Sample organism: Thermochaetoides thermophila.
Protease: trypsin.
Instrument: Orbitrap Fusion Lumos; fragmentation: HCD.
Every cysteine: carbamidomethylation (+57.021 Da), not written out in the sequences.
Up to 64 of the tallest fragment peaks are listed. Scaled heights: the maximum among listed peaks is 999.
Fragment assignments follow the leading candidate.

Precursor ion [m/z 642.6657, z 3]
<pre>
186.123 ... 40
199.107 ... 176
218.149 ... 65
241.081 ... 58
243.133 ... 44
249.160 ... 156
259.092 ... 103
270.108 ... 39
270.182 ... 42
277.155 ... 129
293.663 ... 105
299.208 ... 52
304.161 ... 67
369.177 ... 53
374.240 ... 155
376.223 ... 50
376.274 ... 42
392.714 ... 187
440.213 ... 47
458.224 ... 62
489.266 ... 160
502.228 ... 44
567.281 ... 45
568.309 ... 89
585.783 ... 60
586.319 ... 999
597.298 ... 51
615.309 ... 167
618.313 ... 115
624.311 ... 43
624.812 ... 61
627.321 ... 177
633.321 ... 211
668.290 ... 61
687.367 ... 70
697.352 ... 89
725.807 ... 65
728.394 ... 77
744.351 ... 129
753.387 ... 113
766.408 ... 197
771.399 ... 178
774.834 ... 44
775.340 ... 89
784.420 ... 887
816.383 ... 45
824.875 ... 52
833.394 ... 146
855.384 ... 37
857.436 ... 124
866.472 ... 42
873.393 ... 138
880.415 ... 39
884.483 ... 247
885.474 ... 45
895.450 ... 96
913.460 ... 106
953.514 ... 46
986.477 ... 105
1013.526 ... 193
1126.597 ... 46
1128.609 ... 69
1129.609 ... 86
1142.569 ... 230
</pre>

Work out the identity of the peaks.
218.149 -> y2 +AK | 374.240 -> y4 +GV | 489.266 -> y5 +N[+0.9840] | 586.319 -> y6 +P | 293.663 -> y6^2 | 687.367 -> y7 +T | 784.420 -> y8 +P | 392.714 -> y8^2 | 913.460 -> y9 +E | 270.182 -> b3 +GVI | 771.399 -> b9 | 884.483 -> b10 +L | 1013.526 -> b11 +E | 1142.569 -> b12 +E | 299.208 -> y3-H2O | 766.408 -> y8-H2O | 895.450 -> y9-H2O | 753.387 -> b9-H2O | 866.472 -> b10-H2O | 186.123 -> internal GK | 199.107 -> internal PT | 241.081 -> internal EE-H2O | 243.133 -> internal LE | 259.092 -> internal EE | 270.108 -> internal PN[+0.9840]G | 369.177 -> internal PN[+0.9840]GV | 440.213 -> internal PN[+0.9840]GVA | 567.281 -> internal PTPN[+0.9840]GV

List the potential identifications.
GVIGKGDGSLEEPTPN[+0.9840]GVAK - 98%

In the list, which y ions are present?
y2, y4, y5, y6, y7, y8 and y9.